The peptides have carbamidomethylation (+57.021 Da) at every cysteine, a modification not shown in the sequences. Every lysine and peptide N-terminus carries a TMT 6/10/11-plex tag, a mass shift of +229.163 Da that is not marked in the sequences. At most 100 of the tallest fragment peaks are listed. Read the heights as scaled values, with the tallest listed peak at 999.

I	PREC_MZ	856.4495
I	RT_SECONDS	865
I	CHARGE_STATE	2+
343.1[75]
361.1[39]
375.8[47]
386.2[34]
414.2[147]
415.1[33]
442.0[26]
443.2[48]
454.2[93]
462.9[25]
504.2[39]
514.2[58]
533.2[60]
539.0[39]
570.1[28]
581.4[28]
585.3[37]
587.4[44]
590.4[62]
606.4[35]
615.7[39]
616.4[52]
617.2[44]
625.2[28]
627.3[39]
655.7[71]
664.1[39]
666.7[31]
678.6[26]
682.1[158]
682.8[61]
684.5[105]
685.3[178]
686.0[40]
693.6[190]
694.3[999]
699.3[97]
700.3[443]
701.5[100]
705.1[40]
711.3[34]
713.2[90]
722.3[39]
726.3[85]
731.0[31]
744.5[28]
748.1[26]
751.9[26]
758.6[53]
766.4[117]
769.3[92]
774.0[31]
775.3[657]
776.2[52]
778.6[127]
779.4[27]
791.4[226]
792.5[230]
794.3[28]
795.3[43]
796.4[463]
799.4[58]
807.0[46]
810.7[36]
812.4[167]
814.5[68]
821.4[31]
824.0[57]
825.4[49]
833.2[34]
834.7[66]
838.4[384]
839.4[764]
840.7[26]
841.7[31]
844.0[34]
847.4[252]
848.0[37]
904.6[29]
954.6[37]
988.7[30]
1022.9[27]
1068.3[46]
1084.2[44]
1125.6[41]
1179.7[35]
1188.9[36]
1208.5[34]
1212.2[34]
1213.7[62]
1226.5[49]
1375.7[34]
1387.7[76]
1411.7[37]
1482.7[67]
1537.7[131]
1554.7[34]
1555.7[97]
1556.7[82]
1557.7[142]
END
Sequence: ANATGGGGHVQMVQR [90%]
Molecular formula: C67[13C]4H119N24[15N]O22S | Monoisotopic mass: 1710.8787 Da | Precursor mass error: +3.4 ppm | Protein match: Polyunsaturated fatty acid 5-lipoxygenase (ALOX5, P09917)
Annotation: 533.2 y4 | 587.4 b4 | 616.4 a5 | 627.3 b5-NH3 | 684.5 b6-NH3 | 769.3 b14^2+ | 847.4 p-H2O^2+ | 954.6 y8 | 1125.6 y11 | 1179.7 b11 | 1411.7 y14 | 1537.7 b14

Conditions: Sample: Homo sapiens. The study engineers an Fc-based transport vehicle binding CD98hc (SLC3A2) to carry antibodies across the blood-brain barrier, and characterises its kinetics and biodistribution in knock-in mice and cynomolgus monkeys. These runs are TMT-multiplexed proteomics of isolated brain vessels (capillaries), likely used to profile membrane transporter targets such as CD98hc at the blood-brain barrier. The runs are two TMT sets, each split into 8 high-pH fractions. The proteins were cleaved with trypsin. The mass spectrometer used was Orbitrap Fusion, with CID as the fragmentation method. Fragment m/z values are accurate only to about 0.5.